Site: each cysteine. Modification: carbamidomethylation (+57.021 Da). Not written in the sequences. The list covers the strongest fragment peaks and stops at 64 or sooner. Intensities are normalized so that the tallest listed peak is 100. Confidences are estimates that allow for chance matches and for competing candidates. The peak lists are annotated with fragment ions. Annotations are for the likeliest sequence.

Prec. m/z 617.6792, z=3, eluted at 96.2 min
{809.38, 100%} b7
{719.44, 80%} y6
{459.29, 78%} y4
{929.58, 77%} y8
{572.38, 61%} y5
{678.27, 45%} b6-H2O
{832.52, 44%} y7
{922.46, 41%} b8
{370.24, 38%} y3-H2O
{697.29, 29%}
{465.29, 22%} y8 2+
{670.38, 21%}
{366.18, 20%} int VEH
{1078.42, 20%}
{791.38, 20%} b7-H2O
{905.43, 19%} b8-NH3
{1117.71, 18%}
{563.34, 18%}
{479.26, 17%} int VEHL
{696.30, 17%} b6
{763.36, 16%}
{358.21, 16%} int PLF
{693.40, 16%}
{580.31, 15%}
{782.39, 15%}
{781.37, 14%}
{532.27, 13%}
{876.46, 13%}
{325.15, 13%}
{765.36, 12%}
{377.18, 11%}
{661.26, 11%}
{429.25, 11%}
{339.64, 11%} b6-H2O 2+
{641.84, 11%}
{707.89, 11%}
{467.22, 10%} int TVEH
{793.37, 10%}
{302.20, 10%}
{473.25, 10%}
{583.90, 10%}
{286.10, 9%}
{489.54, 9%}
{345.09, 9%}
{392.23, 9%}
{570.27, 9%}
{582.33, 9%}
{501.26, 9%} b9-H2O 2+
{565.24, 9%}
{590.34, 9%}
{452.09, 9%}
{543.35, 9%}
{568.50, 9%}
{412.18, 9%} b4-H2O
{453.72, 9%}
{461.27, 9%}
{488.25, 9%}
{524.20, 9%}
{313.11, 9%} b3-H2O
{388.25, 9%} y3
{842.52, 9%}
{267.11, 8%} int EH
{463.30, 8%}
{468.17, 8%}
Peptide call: DNTVEHLLPLFLAQLK, very likely, 90%
Modifications: none
Chemical formula: C86H139N21O24
Theoretical neutral mass: 1850.0302 Da
Error: -7.8 ppm
Matched intensity: 61%
Cleavages seen: 8 of 15

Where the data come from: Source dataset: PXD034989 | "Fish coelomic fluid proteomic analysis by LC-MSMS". Protease for the digest: trypsin. The measurements were made on timsTOF Pro.